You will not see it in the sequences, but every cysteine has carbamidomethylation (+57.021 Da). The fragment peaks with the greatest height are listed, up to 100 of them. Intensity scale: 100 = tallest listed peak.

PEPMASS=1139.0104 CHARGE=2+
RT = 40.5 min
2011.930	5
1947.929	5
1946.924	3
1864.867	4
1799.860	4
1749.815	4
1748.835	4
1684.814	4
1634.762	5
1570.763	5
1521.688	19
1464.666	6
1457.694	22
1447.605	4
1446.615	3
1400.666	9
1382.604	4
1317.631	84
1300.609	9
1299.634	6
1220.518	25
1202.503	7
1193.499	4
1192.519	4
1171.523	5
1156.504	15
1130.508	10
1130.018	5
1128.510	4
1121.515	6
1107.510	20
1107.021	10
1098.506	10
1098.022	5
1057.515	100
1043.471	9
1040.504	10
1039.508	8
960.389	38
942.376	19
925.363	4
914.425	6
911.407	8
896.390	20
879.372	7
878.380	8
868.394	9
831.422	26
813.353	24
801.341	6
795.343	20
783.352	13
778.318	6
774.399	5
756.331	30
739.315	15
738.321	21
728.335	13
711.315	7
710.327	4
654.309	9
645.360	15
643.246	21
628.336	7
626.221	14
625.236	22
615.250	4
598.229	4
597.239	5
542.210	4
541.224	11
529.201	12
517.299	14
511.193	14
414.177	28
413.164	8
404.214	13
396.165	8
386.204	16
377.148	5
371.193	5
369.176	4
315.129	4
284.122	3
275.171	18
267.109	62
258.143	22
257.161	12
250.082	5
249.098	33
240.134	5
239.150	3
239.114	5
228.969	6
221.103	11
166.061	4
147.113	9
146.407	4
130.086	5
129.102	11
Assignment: EHFDNLGM[Oxidation]PYPEGEQLEQK
How sure: 0.99
Close rivals: none close
PTMs: oxidation on M8 | Molecular formula: C99H145N25O35S | Precursor mass error: +0.3 ppm | Matched intensity: 76% | Cleavages seen: 15 of 18 | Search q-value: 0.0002 | Residues the ladder does not order: E1-H2, P9-Y10, P11-E12
Ion assignments: [(129.102, "y1-H2O"), (130.086, "y1-NH3"), (147.113, "y1"), (239.114, "a2"), (249.098, "b2-H2O"), (257.161, "y2-H2O"), (258.143, "y2-NH3"), (267.109, "b2"), (275.171, "y2"), (284.122, "internal PEG"), (315.129, "internal GEQ"), (371.193, "internal EQL"), (377.148, "internal FDN"), (386.204, "y3-H2O"), (396.165, "b3-H2O"), (404.214, "y3"), (413.164, "internal PEGE"), (414.177, "b3"), (511.193, "b4-H2O"), (517.299, "y4"), (529.201, "b4"), (541.224, "internal PEGEQ"), (615.250, "a5"), (625.236, "b5-H2O"), (626.221, "b5-NH3"), (628.336, "y5-NH3"), (643.246, "b5"), (645.360, "y5"), (654.309, "internal PEGEQL"), (728.335, "a6"), (738.321, "b6-H2O"), (756.331, "b6"), (774.399, "y6"), (795.343, "b7-H2O"), (813.353, "b7"), (831.422, "y7"), (896.390, "b8-CH4SO"), (942.376, "b8-H2O"), (960.389, "b8"), (1039.508, "y9-H2O"), (1040.504, "y9-H2O M+1"), (1057.515, "y9"), (1156.504, "b10-CH4SO"), (1202.503, "b10-H2O"), (1300.609, "y11-NH3"), (1317.631, "y11"), (1382.604, "b12-CH4SO"), (1400.666, "y12-CH4SO"), (1457.694, "y13-CH4SO"), (1464.666, "y12"), (1521.688, "y13"), (1634.762, "y14"), (1684.814, "y15-CH4SO"), (1946.924, "y17-CH4SO"), (1947.929, "y17-CH4SO M+1")]

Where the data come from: Sample conditions: organism: Metallosphaera javensis; material: whole cells; treatment: none (host monoculture). The enzyme used for digestion was trypsin. Fragmentation was carried out by HCD, with Orbitrap Exploris 480 as the instrument.